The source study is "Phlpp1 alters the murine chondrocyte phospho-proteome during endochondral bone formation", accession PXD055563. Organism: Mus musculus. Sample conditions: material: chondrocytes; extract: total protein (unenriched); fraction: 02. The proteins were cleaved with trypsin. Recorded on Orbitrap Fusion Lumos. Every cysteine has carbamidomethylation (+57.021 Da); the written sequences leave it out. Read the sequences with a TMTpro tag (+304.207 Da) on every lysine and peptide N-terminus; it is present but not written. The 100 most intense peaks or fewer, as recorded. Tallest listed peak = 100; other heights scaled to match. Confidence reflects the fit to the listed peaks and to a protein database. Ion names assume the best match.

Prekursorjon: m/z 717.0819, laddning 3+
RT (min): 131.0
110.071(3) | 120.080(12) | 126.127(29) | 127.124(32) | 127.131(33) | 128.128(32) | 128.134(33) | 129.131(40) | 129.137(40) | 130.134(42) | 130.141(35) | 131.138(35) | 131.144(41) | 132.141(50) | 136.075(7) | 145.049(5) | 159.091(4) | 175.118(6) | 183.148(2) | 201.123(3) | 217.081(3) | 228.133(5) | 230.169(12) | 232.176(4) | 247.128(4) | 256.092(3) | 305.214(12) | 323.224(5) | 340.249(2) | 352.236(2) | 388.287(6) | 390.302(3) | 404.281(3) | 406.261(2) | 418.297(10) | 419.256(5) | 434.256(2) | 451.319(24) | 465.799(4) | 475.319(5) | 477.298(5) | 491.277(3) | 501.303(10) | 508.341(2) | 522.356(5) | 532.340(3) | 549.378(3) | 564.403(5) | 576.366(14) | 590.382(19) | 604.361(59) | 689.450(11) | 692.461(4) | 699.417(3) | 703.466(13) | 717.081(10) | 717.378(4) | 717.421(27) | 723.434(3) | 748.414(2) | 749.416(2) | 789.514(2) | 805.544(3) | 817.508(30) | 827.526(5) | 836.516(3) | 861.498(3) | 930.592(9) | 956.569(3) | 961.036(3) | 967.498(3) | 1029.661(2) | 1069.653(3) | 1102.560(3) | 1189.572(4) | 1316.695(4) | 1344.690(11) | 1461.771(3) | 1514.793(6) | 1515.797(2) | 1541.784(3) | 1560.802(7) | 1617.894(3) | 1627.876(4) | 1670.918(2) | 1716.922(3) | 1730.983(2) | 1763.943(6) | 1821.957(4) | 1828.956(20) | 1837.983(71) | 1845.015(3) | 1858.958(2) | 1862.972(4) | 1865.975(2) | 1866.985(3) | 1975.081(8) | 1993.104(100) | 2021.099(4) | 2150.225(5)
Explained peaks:
m/z 451.32: y1 +K
m/z 522.36: y2 +A
m/z 692.46: y4 +GL
m/z 805.54: y5 +I
m/z 956.57: y6 +E(na)
m/z 1069.65: y7 +I
m/z 1617.89: y11
m/z 1730.98: y12 +I
m/z 419.26: b1 +N
m/z 532.34: b2 +I
m/z 967.50: b5 +CQF
m/z 1344.69: b8 +LIE(na)
m/z 1514.79: b10 +IG
m/z 1627.88: b11 +L
m/z 1316.70: a8
m/z 717.08: prec 3+
m/z 120.08: immonium F
m/z 305.21: cleaved tag
m/z 126.13: reporter ion
m/z 127.12: reporter ion
m/z 127.13: reporter ion
m/z 128.13: reporter ion
m/z 128.13: reporter ion
m/z 129.13: reporter ion
m/z 129.14: reporter ion
m/z 130.13: reporter ion
m/z 130.14: reporter ion
m/z 131.14: reporter ion
m/z 131.14: reporter ion
m/z 132.14: reporter ion
m/z 1515.80: b10 M+1
Proposed peptide: NICQFLIEIGLAK, carrying a sodium ion in place of a proton (+21.982 Da) at an undetermined site
Conf.: uncertain
Measured neutral mass: 2148.224 Da